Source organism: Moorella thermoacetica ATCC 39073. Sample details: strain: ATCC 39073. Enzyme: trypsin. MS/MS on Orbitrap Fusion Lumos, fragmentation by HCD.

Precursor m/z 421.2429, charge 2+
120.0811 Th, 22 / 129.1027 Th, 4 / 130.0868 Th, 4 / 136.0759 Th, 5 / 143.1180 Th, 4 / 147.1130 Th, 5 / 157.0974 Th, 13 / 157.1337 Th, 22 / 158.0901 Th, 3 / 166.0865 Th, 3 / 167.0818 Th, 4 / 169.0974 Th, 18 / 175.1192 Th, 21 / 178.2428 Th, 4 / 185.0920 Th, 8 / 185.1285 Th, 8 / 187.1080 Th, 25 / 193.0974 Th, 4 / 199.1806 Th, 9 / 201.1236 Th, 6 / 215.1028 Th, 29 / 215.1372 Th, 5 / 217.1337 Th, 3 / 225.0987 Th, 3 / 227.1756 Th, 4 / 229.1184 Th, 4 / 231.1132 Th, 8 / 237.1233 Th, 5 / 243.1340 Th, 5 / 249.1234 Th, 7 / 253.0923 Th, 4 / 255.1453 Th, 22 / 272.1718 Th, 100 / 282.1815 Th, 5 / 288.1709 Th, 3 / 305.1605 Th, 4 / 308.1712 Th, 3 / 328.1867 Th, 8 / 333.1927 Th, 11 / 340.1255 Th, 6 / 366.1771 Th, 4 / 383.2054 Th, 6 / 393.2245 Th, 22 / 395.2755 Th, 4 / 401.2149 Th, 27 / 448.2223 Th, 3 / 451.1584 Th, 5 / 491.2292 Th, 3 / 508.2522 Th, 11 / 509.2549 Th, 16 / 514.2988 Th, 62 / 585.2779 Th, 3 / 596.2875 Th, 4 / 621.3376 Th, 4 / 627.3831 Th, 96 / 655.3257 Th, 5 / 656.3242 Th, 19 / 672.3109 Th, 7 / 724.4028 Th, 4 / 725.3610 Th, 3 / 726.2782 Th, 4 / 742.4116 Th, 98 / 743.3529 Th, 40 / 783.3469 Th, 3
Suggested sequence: VDLLEPR
ID confidence: 99%
Could also be: n/a
Calculated monoisotopic mass: 840.4705 Da | Mass error: +0.9 ppm | Matched intensity: 61% | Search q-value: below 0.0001 | Protein match: AAA+ ATPase domain-containing protein (Moth_0638, Q2RKS3) | Residues: 365-371 | Neutral mass: 840.471 Da
Interpreted peaks:
m/z 158.09: y1-NH3
m/z 175.12: y1
m/z 187.11: a2
m/z 199.18: int(LL-CO)
m/z 201.12: int(DL-CO)
m/z 215.10: b2
m/z 215.14: int(LE-CO)
m/z 227.18: int(LL)
m/z 229.12: int(DL)
m/z 243.13: int(LE)
m/z 255.15: y2-NH3
m/z 272.17: y2
m/z 328.19: b3
m/z 383.21: y3-H2O
m/z 401.21: y3
m/z 514.30: y4
m/z 627.38: y5
m/z 724.40: y6-H2O
m/z 742.41: y6